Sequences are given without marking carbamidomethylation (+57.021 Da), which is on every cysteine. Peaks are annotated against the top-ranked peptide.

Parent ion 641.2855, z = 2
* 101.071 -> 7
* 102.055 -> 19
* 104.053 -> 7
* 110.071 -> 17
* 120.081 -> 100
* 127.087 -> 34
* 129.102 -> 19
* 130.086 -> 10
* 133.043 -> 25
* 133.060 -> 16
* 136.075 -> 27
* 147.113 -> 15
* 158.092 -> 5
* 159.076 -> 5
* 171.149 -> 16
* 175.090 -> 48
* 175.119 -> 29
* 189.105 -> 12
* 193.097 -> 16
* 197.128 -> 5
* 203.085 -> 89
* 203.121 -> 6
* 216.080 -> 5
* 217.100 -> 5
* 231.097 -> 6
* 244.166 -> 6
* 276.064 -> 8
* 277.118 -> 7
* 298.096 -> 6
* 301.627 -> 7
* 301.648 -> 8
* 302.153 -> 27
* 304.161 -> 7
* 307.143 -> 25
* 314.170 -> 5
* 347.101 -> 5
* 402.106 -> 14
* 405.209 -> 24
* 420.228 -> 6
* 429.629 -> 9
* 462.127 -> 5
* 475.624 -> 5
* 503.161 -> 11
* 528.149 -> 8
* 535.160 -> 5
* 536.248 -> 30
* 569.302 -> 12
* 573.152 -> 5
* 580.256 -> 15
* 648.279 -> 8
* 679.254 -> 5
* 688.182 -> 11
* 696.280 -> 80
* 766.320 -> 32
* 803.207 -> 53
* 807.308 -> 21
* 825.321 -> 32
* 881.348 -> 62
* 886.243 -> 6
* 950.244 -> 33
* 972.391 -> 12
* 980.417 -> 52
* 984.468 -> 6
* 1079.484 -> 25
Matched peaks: immonium E = 102.06, immonium M = 104.05, y1-18 = 129.10, y1-17 = 130.09, immonium C(cam) = 133.04, y1 = 147.11, a2 = 175.09, b2 = 203.09, b3 = 302.15, y2 = 307.14, int VVD = 314.17, int GEC = 347.10, y3 = 420.23, int DGEC = 462.13, y4 = 580.26, y6 = 766.32, y7 = 881.35, y8 = 980.42, y9 = 1079.48
Candidate: AMVVDGECICK
Est. probability: 99%
Calculated mass: 1280.5563 Da | Intensity explained: 40% | Bonds covered: 8 of 10 | From protein: Complement component C9 (c9.L, Q7SYA0) | Residues: 510-520 | Protein's organism: Xenopus laevis | Observed mass: 1280.556 Da | Order taken from the database: A1-M2, G6-E7

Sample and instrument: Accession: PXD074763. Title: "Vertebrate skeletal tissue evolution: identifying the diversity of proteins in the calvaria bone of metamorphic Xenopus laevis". Sampled organism(s): Xenopus laevis. The study characterises the protein composition of calvaria (frontoparietal) bone from metamorphic Xenopus laevis tadpoles, to compare variation between sister proteins produced by gene duplication. Bone matrix proteins were extracted sequentially with guanidine (E1) and then EDTA (E2) and analysed by shotgun proteomics. Proteolysis: trypsin. Instrument used: Q Exactive HF-X. These are deconvoluted peaks, so an ion of higher charge, the precursor included, can appear at its 1+ m/z.